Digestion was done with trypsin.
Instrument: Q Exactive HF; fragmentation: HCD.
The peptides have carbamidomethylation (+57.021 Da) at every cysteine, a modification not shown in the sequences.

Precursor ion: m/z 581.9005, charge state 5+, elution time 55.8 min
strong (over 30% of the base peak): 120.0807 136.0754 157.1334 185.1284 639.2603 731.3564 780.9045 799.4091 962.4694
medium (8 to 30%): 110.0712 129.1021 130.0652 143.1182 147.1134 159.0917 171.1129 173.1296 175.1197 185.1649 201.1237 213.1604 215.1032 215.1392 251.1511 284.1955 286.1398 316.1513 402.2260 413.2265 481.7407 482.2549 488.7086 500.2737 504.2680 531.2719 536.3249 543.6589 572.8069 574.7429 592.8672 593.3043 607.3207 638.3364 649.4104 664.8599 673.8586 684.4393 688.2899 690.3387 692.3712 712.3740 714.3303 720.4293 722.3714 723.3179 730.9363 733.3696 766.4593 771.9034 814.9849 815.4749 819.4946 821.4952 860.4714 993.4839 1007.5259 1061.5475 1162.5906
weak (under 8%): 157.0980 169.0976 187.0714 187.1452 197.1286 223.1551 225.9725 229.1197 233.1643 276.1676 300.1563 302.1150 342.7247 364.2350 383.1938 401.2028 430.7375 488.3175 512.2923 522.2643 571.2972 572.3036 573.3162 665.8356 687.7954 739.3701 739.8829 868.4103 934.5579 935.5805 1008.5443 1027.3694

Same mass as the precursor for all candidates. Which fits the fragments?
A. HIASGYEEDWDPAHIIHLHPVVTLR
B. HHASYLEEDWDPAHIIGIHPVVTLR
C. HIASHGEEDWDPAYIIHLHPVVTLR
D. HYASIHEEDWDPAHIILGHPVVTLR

Which one? C, HIASHGEEDWDPAYIIHLHPVVTLR. Per candidate, the matched b and y ions number 9 for A, 5 for B, 17 for C and 5 for D.

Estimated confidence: 0.99
Peaks accounted for: 110.0712 (H immonium), 136.0754 (Y immonium), 159.0917 (W immonium), 175.1197 (y(1)), 223.1551 (a(2)), 251.1511 (b(2)), 342.7247 (y(6)++), 364.2350 (IIH internal), 488.3175 (y(4)), 488.7086 (b(9)++), 536.3249 (y(9)++), 543.6589 (y(14)+++), 592.8672 (y(10)++), 639.2603 (b(11)++), 649.4104 (y(11)++), 684.4393 (y(6)), 687.7954 (b(12)++), 714.3303 (b(7)-H2O), 723.3179 (b(13)++), 730.9363 (y(12)++), 766.4593 (y(13)++), 814.9849 (y(14)++), 821.4952 (y(7))
Probable co-eluting peptide: AVDWVAFAER (2+, m/z 582.30): 171.1129 (b(2)), 286.1398 (b(3)), 522.2643 (y(4)), 593.3043 (y(5)), 692.3712 (y(6)), 993.4839 (y(8))